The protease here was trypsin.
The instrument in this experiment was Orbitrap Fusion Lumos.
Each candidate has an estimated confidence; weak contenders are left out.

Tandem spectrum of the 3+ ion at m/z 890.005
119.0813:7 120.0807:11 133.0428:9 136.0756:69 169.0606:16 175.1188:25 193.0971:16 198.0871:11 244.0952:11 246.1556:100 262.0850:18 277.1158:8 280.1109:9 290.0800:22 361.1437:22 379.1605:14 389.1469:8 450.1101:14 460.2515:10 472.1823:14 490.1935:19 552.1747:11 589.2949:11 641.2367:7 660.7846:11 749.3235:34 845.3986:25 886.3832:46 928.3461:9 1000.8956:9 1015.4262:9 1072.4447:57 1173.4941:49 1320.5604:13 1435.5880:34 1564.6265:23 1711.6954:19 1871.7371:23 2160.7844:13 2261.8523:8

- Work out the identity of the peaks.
  120.0807  F immonium
133.0428  C(cam) immonium
136.0756  Y immonium
169.0606  b2-H2O
175.1188  y1
244.0952  b3
246.1556  y2
262.0850  internal-TC(+57.02)
277.1158  internal-FE
290.0800  internal-C(+57.02)E
379.1605  internal-GGYT
389.1469  b4-H2O
450.1101  internal-C(+57.02)EC(+57.02)
460.2515  y4
490.1935  b5-H2O
552.1747  internal-C(+57.02)FED
589.2949  y5
660.7846  y11++
749.3235  y6
886.3832  y7
1000.8956  y16++
1015.4262  y8
1072.4447  y9
1173.4941  y10
1320.5604  y11
1435.5880  y12
1564.6265  y13
1711.6954  y14
1871.7371  y15
2160.7844  y17
2261.8523  y18

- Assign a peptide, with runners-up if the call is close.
    EGGYTC(+57.02)EC(+57.02)FEDFTGEHC(+57.02)EVDAR	firm, 99%

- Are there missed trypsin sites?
  Zero.

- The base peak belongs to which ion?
  m/z 246.1556 is assigned as y2, that is, the last 2 residues (AR), charge 1+.

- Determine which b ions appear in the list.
  b3.